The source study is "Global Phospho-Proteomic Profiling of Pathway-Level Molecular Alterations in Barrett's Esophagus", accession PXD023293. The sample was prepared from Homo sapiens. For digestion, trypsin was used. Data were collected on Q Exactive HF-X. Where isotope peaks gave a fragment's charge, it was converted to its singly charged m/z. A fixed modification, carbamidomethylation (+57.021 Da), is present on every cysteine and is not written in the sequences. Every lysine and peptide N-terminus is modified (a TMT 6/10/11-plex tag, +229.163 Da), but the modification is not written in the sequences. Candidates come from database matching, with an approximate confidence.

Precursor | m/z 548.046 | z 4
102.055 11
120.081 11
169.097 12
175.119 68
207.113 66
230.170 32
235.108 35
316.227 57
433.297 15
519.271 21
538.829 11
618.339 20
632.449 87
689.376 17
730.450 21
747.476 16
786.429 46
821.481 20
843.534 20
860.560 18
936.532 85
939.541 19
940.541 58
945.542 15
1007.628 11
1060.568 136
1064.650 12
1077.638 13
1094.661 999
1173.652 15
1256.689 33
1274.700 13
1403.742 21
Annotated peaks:
1060.568 b6
175.119 y1
786.429 y7
1256.689 b8-18
230.170 cleaved tag
519.271 y4
1403.742 b9
618.339 y5
689.376 y6
1173.652 b7
945.542 b5
1274.700 b8
102.055 immonium E
Candidate: AGDKDDITEPAVCALR
Probability: 99%
Modifications: only the fixed ones; Elemental formula: C87[13C]8H159N23[15N]2O31S; Share of listed intensity explained: 22%; Cleavages seen: 9 of 15; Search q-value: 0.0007; Neutral mass: 2188.155 Da; Order taken from the database: A1-D5, C13-L15